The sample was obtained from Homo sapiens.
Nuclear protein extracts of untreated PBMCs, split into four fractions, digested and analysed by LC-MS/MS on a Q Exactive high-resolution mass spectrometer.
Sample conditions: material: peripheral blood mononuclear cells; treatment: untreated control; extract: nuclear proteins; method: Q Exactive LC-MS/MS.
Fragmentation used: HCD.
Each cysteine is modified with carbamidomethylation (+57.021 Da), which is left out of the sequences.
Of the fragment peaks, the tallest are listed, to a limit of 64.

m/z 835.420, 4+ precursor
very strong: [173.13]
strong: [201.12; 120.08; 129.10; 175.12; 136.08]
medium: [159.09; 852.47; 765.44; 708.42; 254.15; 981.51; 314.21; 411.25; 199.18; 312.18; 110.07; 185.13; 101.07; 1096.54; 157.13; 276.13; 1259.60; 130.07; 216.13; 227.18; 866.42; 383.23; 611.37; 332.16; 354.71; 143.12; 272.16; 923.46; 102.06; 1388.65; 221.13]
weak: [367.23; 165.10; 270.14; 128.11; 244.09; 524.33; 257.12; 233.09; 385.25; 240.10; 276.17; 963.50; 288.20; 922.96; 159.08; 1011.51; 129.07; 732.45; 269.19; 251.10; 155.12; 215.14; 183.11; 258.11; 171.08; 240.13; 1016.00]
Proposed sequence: SILASLSTFQQMWISKQEYDESGPSIVHR picked at isotope +1, fairly high
Modifications: none
Cleavages seen: 18 of 28
Neutral mass: 3337.651 Da (M+1 peak)
Peaks accounted for: immonium Q (101.07) | immonium E (102.06) | immonium H (110.07) | immonium F (120.08) | immonium Y (136.08) | LA-CO internal (157.13) | AS internal (159.08) | immonium W (159.09) | a2 (173.13) | y1 (175.12) | b2-H2O (183.11) | LA internal (185.13) | IL-CO internal (199.18) | b2 (201.12) | SK internal (216.13) | IL internal (227.18) | QE-H2O internal (240.10) | LAS-H2O internal (254.15) | QQ internal (257.12) | QE internal (258.11) | LAS internal (272.16) | FQ internal (276.13) | y2 (312.18) | b3 (314.21) | y6²⁺ (354.71) | b4-H2O (367.23) | y7²⁺ (383.23) | b4 (385.25) | y3 (411.25) | y4 (524.33) | y5 (611.37) | y6 (708.42) | y7 (765.44) | y8 (852.47) | y15²⁺ (866.42) | y16²⁺ (922.96) | y16²⁺ isotope (923.46) | y9-H2O (963.50) | y9 (981.51) | y17²⁺ (1016.00) | y10 (1096.54) | y11 (1259.60) | y12 (1388.65)